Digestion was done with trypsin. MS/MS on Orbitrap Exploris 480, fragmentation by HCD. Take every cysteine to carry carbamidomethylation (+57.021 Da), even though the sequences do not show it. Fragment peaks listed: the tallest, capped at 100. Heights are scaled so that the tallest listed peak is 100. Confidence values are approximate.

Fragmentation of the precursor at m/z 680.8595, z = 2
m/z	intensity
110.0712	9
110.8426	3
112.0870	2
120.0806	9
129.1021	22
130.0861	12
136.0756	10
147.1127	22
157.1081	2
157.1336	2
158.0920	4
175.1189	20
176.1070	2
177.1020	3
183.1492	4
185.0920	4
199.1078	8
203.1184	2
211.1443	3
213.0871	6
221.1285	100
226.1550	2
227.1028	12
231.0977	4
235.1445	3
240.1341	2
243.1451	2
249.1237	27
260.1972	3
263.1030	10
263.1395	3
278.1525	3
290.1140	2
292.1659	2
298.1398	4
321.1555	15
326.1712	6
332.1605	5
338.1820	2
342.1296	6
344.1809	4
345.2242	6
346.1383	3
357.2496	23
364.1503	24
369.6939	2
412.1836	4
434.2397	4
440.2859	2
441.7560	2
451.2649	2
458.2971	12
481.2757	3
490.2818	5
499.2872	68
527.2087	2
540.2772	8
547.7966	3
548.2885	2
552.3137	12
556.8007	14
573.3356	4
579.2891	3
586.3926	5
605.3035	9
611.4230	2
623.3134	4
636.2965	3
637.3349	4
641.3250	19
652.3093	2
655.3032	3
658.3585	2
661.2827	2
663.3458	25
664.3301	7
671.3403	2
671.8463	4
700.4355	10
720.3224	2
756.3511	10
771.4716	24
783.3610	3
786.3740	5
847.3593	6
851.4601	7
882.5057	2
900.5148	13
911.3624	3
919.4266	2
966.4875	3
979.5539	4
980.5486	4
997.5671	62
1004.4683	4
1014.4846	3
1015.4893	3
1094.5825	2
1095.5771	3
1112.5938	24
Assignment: TFDPEANKTPIK, near certain
PTMs: none; Theoretical neutral mass: 1359.7034 Da; Precursor error: +0.7 ppm; Matched intensity: 69%; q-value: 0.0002
Annotation:
ion	m/z
y1	147.1127
y2	260.1972
y3	357.2496
y4	458.2971
y5	586.3926
y6	700.4355
y7	771.4716
y8	900.5148
y9	997.5671
y9++	499.2872
y10	1112.5938
y10++	556.8007
b2	249.1237
b3	364.1503
b6	661.2827
b9	1004.4683
y1-H2O	129.1021
y1-NH3	130.0861
y4-H2O	440.2859
y8-H2O	882.5057
y8-H2O++	441.7560
y9-H2O	979.5539
y9-NH3	980.5486
y9-H2O++	490.2818
y10-H2O	1094.5825
y10-NH3	1095.5771
y10-H2O++	547.7966
y10-NH3++	548.2885
b3-H2O	346.1383
a2	221.1285
internal-PI-CO	183.1492
internal-DP-CO	185.0920
internal-TP	199.1078
internal-PI	211.1443
internal-DP	213.0871
internal-PE	227.1028
internal-NK	243.1451
internal-FD	263.1030
internal-PEA	298.1398
internal-DPE	342.1296
internal-PEAN	412.1836
internal-PEANK	540.2772
internal-PEANKT	641.3250
F immonium	120.0806